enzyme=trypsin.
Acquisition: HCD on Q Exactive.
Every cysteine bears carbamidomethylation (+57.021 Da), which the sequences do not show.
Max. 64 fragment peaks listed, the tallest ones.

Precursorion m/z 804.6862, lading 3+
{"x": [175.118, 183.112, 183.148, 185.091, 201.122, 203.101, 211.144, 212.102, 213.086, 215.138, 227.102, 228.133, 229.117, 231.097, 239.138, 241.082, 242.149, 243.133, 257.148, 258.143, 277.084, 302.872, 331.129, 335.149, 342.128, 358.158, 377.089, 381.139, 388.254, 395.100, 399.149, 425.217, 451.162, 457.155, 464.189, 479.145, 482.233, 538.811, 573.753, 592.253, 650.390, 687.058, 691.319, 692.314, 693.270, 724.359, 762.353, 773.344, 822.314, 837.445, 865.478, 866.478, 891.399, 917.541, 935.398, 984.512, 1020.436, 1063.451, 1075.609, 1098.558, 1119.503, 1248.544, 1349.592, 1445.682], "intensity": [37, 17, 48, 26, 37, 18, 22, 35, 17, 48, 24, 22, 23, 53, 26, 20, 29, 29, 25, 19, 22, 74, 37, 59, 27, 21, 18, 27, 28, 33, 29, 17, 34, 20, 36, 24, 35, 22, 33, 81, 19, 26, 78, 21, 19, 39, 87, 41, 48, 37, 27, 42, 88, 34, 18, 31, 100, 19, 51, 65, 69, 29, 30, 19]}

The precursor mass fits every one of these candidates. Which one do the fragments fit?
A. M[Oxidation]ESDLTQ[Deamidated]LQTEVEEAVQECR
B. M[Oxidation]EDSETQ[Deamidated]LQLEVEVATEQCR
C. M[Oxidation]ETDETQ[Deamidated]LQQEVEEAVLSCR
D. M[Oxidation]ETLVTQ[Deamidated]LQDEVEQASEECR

Answer: A

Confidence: firm
Fragment assignments: 175.12 y1; 335.15 y2; 464.19 y3; 592.25 y4; 691.32 y5; 762.35 y6; 891.40 y7; 1020.44 y8; 1119.50 y9; 1248.54 y10; 1349.59 y11; 277.08 b2; 479.15 b4; 693.27 b6; 822.31 b7; 935.40 b8; 1063.45 b9; 213.09 b2-CH4SO; 358.16 internal-EVE